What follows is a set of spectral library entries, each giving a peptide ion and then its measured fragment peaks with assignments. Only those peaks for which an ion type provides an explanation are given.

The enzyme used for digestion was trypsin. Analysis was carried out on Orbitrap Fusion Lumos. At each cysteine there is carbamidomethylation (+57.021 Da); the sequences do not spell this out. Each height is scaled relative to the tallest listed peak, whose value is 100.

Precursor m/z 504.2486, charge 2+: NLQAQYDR
101.071, 11.8 Q immonium
136.075, 4.5 Y immonium
158.092, 2.5 y1-NH3
172.108, 1.1 int(QA-CO)
175.119, 23.9 y1
200.103, 4.2 int(QA)
200.139, 79.8 a2
211.107, 1.5 b2-NH3
228.134, 15.6 b2
242.149, 3.9 int(LQ)
273.119, 2.0 y2-NH3
279.097, 2.4 int(YD)
282.132, 1.8 y4-H2O^2
290.146, 5.1 y2
338.183, 1.8 b3-H2O
339.167, 3.3 b3-NH3
356.192, 10.8 b3
427.229, 1.9 b4
436.179, 3.4 y3-NH3
453.209, 16.7 y3
563.262, 2.6 y4-H2O
564.239, 8.2 y4-NH3
581.267, 21.7 y4
635.280, 1.7 y5-NH3
652.303, 84.7 y5
762.350, 25.2 y6-H2O
763.336, 30.0 y6-NH3
780.362, 100.0 y6
893.439, 2.7 y7
Confidence: confident